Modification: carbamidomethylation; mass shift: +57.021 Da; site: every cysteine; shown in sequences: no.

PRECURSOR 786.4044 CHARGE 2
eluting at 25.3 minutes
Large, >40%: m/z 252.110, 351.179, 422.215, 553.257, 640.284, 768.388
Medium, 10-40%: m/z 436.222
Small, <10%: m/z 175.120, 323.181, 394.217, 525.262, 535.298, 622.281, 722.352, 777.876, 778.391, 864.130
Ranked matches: {"GGHVAMSKTETGQLR": "95%"}
Modified residues: none | Chemical formula: C64H110N22O22S | Mass error: +3.6 ppm | Intensity explained: 84% | Cleavages seen: 7 of 14 | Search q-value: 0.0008 | Taxon: Pseudomonas putida | Order not fixed by the main ion series: G1-H3, T9-L14
Fragment assignments:
* 175.120 = y1
* 252.110 = b3
* 351.179 = b4
* 422.215 = b5
* 553.257 = b6
* 640.284 = b7
* 768.388 = b8
* 622.281 = b7-H2O
* 323.181 = a4
* 525.262 = a6

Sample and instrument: Biological source: Pseudomonas putida KT2440. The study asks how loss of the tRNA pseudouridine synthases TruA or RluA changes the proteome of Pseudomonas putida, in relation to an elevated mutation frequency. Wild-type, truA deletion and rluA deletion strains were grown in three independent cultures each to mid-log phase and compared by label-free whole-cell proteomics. Experimental condition: strain: PaW85 (KT2440 isogenic); material: whole cells; genotype: truA deletion; medium: M9 glucose + casamino acids; time: mid-log phase. enzyme=trypsin. Measurements were performed with LTQ Orbitrap XL as the instrument.